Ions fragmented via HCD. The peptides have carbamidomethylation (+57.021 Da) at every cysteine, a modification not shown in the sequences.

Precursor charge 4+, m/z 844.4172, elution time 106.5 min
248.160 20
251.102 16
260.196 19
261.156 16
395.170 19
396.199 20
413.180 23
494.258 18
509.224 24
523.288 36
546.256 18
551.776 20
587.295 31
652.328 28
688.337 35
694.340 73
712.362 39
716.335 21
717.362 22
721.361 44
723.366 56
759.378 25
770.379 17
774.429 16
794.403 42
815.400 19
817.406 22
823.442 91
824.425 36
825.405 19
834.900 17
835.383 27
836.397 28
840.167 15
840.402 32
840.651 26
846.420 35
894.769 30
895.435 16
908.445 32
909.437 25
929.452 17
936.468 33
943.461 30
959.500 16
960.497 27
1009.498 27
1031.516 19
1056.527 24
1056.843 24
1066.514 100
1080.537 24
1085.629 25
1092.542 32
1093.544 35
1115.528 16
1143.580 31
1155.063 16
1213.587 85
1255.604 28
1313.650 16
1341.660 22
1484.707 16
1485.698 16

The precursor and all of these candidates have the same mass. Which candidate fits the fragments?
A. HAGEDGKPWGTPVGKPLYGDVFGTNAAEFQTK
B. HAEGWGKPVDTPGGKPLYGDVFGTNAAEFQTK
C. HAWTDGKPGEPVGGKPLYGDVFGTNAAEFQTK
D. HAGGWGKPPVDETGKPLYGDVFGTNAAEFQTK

Select D (HAGGWGKPPVDETGKPLYGDVFGTNAAEFQTK).

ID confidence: 99%
Annotation: 248.160 (y2) | 523.288 (y4) | 652.328 (y5) | 723.366 (y6) | 794.403 (y7) | 908.445 (y8) | 1009.498 (y9) | 1066.514 (y10) | 1213.587 (y11) | 1484.707 (y14) | 929.452 (y17 2+) | 509.224 (b5) | 694.340 (b7) | 396.199 (b8 2+) | 494.258 (b10 2+) | 551.776 (b11 2+) | 759.378 (b15 2+) | 688.337 (b20 3+) | 721.361 (b21 3+) | 1155.063 (b22 2+) | 770.379 (b22 3+) | 840.167 (precursor-NH3 4+) | 546.256 (int. PLYGD) | 1485.698 (y14 M+1)